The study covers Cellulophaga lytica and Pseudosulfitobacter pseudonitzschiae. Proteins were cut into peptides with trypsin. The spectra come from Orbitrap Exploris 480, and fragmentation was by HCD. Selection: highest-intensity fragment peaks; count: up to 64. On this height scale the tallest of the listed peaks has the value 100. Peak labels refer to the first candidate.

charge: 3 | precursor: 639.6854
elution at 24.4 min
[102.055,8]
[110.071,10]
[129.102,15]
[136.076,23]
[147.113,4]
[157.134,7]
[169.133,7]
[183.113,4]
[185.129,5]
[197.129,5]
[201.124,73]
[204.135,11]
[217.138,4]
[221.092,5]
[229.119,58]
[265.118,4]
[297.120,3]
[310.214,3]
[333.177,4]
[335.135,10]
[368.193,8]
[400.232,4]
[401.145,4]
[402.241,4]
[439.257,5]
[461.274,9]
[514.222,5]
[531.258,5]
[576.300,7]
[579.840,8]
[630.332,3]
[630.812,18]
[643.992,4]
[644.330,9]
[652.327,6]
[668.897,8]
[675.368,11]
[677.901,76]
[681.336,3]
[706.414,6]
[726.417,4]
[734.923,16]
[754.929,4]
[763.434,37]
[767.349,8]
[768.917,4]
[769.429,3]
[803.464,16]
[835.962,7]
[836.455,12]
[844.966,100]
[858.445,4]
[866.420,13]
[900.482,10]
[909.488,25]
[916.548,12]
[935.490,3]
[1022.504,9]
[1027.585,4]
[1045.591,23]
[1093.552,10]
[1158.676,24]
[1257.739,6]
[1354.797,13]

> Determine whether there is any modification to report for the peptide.
No modifications to list.

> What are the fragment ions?
y15^2	844.966
y12^2	677.901
a2	201.124
b2	229.119
y14^2	763.434
y16^2	909.488
y10	1158.676
y9	1045.591
immonium Y	136.076
y13^2	734.923
y7	803.464
y1-H2O	129.102
y12	1354.797
y15-NH3^2	836.455
y8	916.548
y6	675.368
y2	204.135
YGN internal	335.135
y16-H2O^2	900.482
y4	461.274
y12-H2O^2	668.897
y10^2	579.840
immonium E	102.055
GNPV internal	368.193
PV-CO internal	169.133
y5	576.300
y15-H2O^2	835.962
y11	1257.739
PV internal	197.129
PVIE internal	439.257
YG internal	221.092
y3	333.177
y1	147.113
y9-H2O	1027.585
y13-NH3^2	726.417
PVI internal	310.214

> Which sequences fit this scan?
VEYGNPVIEIKVDKEGK, probability 0.99

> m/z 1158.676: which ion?
The peak at m/z 1158.676 comes from y10, that is, the last 10 residues (IEIKVDKEGK), charge 1+.

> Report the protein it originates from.
Chaperone protein HtpG (Celly_0492, F0R9Z8, Cellulophaga lytica), residues 54 to 70.

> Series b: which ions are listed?
b2.

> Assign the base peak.
m/z 844.966 is y15^2: the last 15 residues (YGNPVIEIKVDKEGK), charge 2+.